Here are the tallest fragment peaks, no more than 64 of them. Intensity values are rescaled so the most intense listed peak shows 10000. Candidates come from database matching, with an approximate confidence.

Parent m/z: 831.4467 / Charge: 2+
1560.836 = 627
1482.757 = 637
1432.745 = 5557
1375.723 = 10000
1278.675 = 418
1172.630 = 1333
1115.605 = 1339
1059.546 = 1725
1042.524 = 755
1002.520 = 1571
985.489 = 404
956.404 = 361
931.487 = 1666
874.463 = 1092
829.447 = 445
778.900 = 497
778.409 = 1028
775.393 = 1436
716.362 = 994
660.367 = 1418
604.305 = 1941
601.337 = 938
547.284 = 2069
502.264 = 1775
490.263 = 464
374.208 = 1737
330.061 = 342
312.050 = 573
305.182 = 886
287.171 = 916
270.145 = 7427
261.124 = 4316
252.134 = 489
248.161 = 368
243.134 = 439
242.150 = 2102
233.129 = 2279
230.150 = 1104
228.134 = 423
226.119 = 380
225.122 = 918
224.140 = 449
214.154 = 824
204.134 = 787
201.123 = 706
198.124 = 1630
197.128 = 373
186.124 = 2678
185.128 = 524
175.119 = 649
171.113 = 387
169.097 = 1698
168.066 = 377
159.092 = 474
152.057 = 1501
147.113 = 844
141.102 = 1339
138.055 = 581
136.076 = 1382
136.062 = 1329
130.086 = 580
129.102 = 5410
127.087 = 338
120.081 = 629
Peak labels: y1-H2O+ at 129.10, y1-NH3+ at 130.09, Imm-Y at 136.08, y1+ at 147.11, int(IGG) at 228.13, y2-H2O+ at 230.15, y2+ at 248.16, b2-NH3+ at 270.15, b2+ at 287.17, int(PYI) at 374.21, y5+ at 490.26, int(PYIQ) at 502.26, b4+ at 547.28, int(PYIQV) at 601.34, b5+ at 660.37, int(PYIQVD) at 716.36, y8+ at 775.39, y9+ at 874.46, b8-NH3+ at 985.49, b8+ at 1002.52, b9+ at 1115.61, b10+ at 1172.63, y12+ at 1278.68, y13+ at 1375.72
First choice: [+57.0215]-TKPYIQVDIGGGQTK, 60%; else TK[+57.0215]PYIQVDIGGGQTK, 30%
Same sequence; the site is what is uncertain.
Source protein: Endoplasmic reticulum chaperone BiP (Hspa5, P20029); Location: 125-139; Organism: Mus musculus

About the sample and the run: Species: Mus musculus. Recorded for this sample: strain: NOD; material: pancreatic islets. Peptides were generated by digestion with trypsin. The mass spectrometer was timsTOF. Processing: isotope clusters collapsed and converted to charge 1; other peaks left as measured.